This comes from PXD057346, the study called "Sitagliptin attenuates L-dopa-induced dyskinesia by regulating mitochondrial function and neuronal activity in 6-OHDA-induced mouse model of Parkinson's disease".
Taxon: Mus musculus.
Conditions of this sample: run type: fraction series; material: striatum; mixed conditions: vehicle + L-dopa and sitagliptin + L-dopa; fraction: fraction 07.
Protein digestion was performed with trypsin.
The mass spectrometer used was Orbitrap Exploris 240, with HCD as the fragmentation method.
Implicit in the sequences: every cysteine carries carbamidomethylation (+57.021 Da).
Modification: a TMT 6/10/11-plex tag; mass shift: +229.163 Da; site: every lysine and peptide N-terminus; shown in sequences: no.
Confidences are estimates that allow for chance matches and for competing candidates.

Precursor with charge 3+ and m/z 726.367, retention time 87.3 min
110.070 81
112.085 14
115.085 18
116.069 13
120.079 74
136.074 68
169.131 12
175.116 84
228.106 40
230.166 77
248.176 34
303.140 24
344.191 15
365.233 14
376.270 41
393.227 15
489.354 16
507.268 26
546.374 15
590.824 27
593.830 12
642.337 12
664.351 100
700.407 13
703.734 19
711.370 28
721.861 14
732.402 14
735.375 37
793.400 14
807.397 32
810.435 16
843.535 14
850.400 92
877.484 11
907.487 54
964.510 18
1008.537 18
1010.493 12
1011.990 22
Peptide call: YNLDDYRTPVFIFER (confidence 99%)
Calculated mass: 2176.1156 Da; Explained intensity: 62%; Species: Mus musculus; Observed mass: 2176.079 Da
Assignments:
110.070 81 ?
112.085 14 imm R-NH3
115.085 18 ?
116.069 13 ?
120.079 74 imm F
136.074 68 imm Y
169.131 12 ?
175.116 84 y1
228.106 40 ?
230.166 77 tag ion
248.176 34 ?
303.140 24 ?
344.191 15 internal PVF
365.233 14 a1
376.270 41 ?
393.227 15 b1
489.354 16 ?
507.268 26 b2
546.374 15 ?
590.824 27 ?
593.830 12 ?
642.337 12 ?
664.351 100 y10²⁺
700.407 13 ?
703.734 19 ?
711.370 28 y5
721.861 14 y11²⁺
732.402 14 ?
735.375 37 b4
793.400 14 ?
807.397 32 b11²⁺
810.435 16 y6
843.535 14 ?
850.400 92 b5
877.484 11 ?
907.487 54 y7
964.510 18 ?
1008.537 18 y8
1010.493 12 ?
1011.990 22 ?